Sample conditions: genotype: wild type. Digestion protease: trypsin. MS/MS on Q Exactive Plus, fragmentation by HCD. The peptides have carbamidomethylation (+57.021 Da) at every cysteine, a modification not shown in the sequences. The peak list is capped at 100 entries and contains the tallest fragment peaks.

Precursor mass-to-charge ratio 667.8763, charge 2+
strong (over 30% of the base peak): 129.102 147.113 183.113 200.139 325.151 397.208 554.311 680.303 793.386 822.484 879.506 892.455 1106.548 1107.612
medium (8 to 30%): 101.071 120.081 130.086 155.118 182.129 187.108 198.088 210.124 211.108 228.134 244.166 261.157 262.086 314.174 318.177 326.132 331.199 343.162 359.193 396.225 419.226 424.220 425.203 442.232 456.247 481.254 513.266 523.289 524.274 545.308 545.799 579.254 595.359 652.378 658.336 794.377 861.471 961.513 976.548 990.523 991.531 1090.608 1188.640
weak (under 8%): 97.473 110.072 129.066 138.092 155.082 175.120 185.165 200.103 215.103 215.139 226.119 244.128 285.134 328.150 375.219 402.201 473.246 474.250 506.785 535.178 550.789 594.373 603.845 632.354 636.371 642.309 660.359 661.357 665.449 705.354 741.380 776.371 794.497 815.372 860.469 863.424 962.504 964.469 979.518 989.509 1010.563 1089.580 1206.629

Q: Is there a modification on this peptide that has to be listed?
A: None.

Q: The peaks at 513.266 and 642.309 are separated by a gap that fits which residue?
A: They sit 129.043 apart, and that matches glutamate (E) (residue mass 129.043).

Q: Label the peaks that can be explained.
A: y1 = 147.113, y3 = 359.193, y4 = 456.247, y5 = 513.266, y6 = 642.309, y7 = 741.380, y9 = 1010.563, y10 = 1107.612, y10 2+ = 554.311, y11 2+ = 603.845, y12 2+ = 632.354, b2 = 129.066, b3 = 228.134, b6 = 594.373, b8 = 822.484, b9 = 879.506, b10 = 976.548, b12 = 1188.640, y1-H2O = 129.102, y1-NH3 = 130.086, y2-H2O = 244.128, y10-H2O 2+ = 545.308, y10-NH3 2+ = 545.799, b3-H2O = 210.124, a2 = 101.071, a3 = 200.139, internal PLRVE = 595.359, internal PLRVEG = 652.378

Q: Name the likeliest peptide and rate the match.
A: AGVPLRVEGPPDK (prob. 0.99)
Apparently also in the isolation window: QVDVVITCTGNK [z=2] - y2 = 261.157, y3 = 318.177, b3 = 343.162, y4 = 419.226, b4 = 442.232, y5 = 579.254, y6 = 680.303, y7 = 793.386, y8 = 892.455, y9 = 991.531, y10 = 1106.548